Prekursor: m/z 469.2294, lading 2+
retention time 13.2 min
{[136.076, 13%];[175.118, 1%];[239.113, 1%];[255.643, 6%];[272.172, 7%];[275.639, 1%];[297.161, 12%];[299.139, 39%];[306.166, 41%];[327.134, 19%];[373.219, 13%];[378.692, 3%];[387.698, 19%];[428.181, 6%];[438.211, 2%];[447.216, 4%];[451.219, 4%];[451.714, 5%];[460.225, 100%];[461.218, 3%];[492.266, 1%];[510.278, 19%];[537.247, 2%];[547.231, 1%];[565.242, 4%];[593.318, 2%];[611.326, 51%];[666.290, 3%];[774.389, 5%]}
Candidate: YYTHTPR
Est. probability: 0.99
Mods: none; Molecular formula: C43H60N12O12; Error: -1.2 ppm; Matched intensity: 95%; Residues whose order the peaks leave open: none
Assigned peaks:
- 175.118: y1
- 272.172: y2
- 373.219: y3
- 510.278: y4
- 255.643: y4++
- 611.326: y5
- 306.166: y5++
- 774.389: y6
- 387.698: y6++
- 327.134: b2
- 428.181: b3
- 565.242: b4
- 666.290: b5
- 492.266: y4-H2O
- 593.318: y5-H2O
- 297.161: y5-H2O++
- 378.692: y6-H2O++
- 547.231: b4-H2O
- 299.139: a2
- 537.247: a4
- 460.225: prec-H2O++
- 239.113: int. TH
- 136.076: Y immonium

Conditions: Fragmentation was carried out by HCD. Material: synthetic peptides.